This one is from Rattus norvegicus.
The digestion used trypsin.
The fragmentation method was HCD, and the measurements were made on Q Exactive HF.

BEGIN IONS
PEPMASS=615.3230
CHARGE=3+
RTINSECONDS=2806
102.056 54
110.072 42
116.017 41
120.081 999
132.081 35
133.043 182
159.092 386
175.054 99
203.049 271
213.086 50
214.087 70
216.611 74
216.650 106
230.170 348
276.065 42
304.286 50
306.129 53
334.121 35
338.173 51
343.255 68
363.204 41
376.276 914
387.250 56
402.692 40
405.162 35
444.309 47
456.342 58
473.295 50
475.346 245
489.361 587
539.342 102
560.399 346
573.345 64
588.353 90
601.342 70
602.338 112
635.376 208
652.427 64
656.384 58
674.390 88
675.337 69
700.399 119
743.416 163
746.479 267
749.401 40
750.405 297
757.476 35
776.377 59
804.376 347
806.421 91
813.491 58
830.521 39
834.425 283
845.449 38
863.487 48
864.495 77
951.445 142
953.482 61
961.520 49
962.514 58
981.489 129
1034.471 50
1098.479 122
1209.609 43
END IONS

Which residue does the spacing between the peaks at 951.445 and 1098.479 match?
The two peaks differ by 147.034; this matches methionine (M) with oxidation, residue mass 147.035.

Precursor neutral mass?
1842.947 Da. Working: subtract the proton mass 1.00728 from the m/z, then multiply by 3.

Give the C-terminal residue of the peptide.
K, that is, lysine.

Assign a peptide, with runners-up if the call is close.
[Acetyl]-C[Carbamidomethyl]DK[TMT6plex]EFM[Oxidation]WALK[TMT6plex]
ID confidence: firm

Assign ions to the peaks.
{"y1": 376.276, "y2": 489.361, "y3": 560.399, "y4": 746.479, "b1": 203.049, "b3": 675.337, "b3++": 338.173, "b4": 804.376, "b4++": 402.692, "b5": 951.445, "b6": 1098.479, "a1": 175.054, "a4": 776.377, "int. M[Oxidation]W-CO": 306.129, "int. M[Oxidation]W": 334.121, "int. M[Oxidation]WA": 405.162, "int. DK[TMT6plex]": 473.295, "int. DK[TMT6plex]E": 602.338, "int. DK[TMT6plex]EF": 749.401, "Imm-E": 102.056, "Imm-F": 120.081, "Imm-C(cam)": 133.043, "Imm-W": 159.092, "whole tag": 230.170}

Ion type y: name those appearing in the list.
y1, y2, y3 and y4.